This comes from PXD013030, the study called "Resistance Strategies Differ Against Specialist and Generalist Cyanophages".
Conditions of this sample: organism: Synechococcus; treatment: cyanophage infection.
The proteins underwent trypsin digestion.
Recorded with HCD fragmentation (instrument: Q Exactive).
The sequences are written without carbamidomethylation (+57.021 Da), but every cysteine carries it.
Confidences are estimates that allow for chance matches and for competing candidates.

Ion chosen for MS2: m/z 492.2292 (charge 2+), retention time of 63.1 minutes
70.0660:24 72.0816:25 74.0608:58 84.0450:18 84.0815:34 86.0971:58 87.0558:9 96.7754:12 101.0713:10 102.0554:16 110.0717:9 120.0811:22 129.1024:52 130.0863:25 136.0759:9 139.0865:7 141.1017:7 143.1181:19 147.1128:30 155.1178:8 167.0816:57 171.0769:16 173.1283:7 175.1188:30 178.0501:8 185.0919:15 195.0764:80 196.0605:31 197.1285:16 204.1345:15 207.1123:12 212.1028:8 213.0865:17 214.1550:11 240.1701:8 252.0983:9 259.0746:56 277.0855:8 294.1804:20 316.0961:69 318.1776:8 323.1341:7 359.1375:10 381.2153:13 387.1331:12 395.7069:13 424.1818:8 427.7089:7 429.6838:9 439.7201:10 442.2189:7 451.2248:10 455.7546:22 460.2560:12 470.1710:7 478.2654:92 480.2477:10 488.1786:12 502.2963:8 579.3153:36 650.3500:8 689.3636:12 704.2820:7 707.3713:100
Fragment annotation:
70.0660 → Imm-P
74.0608 → Imm-T
84.0450 → Imm-E-H2O
84.0815 → Imm-K-NH3
102.0554 → a1
120.0811 → Imm-F
129.1024 → y1-H2O
130.0863 → y1-NH3
147.1128 → y1
167.0816 → int PS-H2O
185.0919 → int PS
213.0865 → b2-CH4SO
259.0746 → b2-H2O
277.0855 → b2
294.1804 → y2
316.0961 → b3-H2O
381.2153 → y3
387.1331 → b4-H2O
395.7069 → y8-CH4SO++
427.7089 → y8++
460.2560 → y4-H2O
478.2654 → y4
488.1786 → b5-H2O
579.3153 → y5
650.3500 → y6
689.3636 → y7-H2O
707.3713 → y7
Proposed peptide: EM[+15.9949]GATPSFK
Estimated probability: 0.99
Formula: C42H66N10O15S
Calculated monoisotopic mass: 982.4430 Da
Error: +0.9 ppm
Intensity explained: 61%
Neutral mass: 982.444 Da
Order taken from the database: none